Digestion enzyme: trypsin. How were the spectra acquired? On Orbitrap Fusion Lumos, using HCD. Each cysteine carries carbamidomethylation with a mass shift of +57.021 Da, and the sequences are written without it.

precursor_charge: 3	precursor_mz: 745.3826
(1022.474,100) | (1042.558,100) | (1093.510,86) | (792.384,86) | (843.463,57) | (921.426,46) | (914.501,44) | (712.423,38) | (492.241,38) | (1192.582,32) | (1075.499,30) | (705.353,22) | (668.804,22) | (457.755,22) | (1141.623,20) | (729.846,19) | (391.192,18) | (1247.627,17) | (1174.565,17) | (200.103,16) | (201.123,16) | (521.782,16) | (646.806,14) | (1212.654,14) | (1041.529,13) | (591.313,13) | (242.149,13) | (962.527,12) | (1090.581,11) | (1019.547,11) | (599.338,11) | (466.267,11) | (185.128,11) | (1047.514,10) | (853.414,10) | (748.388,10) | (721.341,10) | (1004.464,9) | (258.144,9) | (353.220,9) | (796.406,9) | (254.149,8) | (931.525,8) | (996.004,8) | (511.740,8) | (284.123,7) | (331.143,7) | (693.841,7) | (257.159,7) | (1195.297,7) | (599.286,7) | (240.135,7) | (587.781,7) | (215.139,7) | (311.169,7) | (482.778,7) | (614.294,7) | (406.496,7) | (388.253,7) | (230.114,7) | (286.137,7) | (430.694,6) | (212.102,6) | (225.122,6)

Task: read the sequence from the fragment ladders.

Neutral mass 2233.126 Da (precursor m/z 745.3826, 3+).

y series | from C-terminus | start H2O + H+ (19.018):
y? 391.192: +372.174 = possibly W + W
y? 492.241: +101.049 = T
y? 591.313: +99.072 = V
y? 705.353: +114.040 = N
y? 792.384: +87.031 = S
y? 921.426: +129.042 = E
y? 1022.474: +101.048 = T
y? 1093.510: +71.036 = A
y? 1192.582: +99.072 = V
From the last y ion to the whole peptide (MH+): 1041.55 = an unassigned stretch

b series, reading in from the N-terminus, initial value a proton (1.007):
b? 599.338: +598.331 = an unassigned stretch
b? 712.423: +113.085 = L/I
b? 843.463: +131.040 = M
b? 914.501: +71.038 = A
b? 1042.558: +128.057 = Q
b? 1141.623: +99.065 = V
b? 1212.654: +71.031 = A

Sequence with mass gaps: [598.331]LMAQVATESNVT[372.174]. Leu and Ile weigh the same, so both are written L.

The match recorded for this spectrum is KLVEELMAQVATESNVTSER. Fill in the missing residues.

Gap 598.331 -> KLVEE (598.333)
Gap 372.174 -> SER (372.176)
Calculated mass 2233.126 Da; observed 2233.126 Da.

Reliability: 99%
Interpreted peaks: 391.192 = y3; 492.241 = y4; 591.313 = y5; 705.353 = y6; 792.384 = y7; 921.426 = y8; 1022.474 = y9; 511.740 = y9²⁺; 1093.510 = y10; 1192.582 = y11; 599.338 = b5; 712.423 = b6; 843.463 = b7; 914.501 = b8; 457.755 = b8²⁺; 1042.558 = b9; 521.782 = b9²⁺; 1141.623 = b10; 1212.654 = b11; 1004.464 = y9-H2O; 1075.499 = y10-H2O; 1174.565 = y11-H2O; 200.103 = internal-AQ; 201.123 = internal-VT; 331.143 = internal-MAQ